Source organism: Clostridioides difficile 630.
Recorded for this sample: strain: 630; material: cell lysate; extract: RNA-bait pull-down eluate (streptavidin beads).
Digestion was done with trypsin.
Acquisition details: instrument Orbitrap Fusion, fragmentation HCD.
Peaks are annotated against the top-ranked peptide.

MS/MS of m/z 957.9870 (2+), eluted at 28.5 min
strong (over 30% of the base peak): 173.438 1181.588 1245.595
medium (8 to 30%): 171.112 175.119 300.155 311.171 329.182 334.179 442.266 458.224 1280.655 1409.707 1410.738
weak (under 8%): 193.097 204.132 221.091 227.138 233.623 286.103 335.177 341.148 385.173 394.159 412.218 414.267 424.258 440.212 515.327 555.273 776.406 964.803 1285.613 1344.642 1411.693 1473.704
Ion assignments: 175.119 (y1) | 300.155 (internal GIE) | 311.171 (b4-H2O) | 329.182 (b4) | 341.148 (internal PNE) | 424.258 (b5-H2O) | 440.212 (internal EVPN) | 442.266 (b5) | 776.406 (y7) | 1181.588 (y11-CH4SO) | 1245.595 (y11) | 1280.655 (y12-CH4SO) | 1344.642 (y12) | 1409.707 (y13-CH4SO) | 1473.704 (y13)
Candidate: SAIGIEVPNEEAQM[Oxidation]VGVR
Reliability: fairly confident, 90%
Mods: oxidation on M14
Monoisotopic mass: 1913.9517 Da
Mass error: +4.1 ppm
Bond coverage: 6 of 17
From protein: DNA FtsK/SpoIIIE translocase (ftsK, Q18BI9)
Residues: 429-446
Observed mass: 1913.959 Da